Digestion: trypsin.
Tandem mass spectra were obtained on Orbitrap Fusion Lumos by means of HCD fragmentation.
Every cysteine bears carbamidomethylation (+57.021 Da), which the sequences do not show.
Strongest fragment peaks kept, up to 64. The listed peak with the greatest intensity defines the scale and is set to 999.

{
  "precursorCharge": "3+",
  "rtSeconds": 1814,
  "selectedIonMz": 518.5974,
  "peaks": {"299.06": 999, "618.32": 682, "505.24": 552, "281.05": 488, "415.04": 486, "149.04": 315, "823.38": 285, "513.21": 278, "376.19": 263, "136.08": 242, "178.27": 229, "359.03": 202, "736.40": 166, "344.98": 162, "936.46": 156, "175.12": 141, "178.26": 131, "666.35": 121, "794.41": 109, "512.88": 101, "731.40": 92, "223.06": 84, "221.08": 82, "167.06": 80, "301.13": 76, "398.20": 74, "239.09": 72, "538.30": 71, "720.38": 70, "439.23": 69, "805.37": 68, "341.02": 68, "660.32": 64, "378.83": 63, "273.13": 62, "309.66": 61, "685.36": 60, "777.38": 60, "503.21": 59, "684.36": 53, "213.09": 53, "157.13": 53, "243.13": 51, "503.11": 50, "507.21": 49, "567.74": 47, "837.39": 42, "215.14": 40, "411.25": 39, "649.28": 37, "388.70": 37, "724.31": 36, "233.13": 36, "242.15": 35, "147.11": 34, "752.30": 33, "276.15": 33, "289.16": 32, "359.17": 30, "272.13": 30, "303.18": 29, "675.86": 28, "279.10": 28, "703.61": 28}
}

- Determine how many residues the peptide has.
  It contains 13 residues.

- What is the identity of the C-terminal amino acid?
  Arginine, i.e. R.

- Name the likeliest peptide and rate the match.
  1. VKEESSYILESNR (almost certain)

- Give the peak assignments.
  618.32 (y5); 505.24 (y4); 823.38 (b7); 376.19 (y3); 136.08 (imm. Y); 936.46 (b8); 175.12 (y1); 731.40 (y6); 439.23 (y7-17^2); 805.37 (b7-18); 660.32 (b6); 309.66 (y5^2); 289.16 (y2); 359.17 (y3-17); 272.13 (y2-17)

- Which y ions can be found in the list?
  y1, y2, y3, y4, y5 and y6.

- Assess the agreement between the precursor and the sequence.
  The calculated m/z comes out at 518.5984, for an error of -1.9 ppm.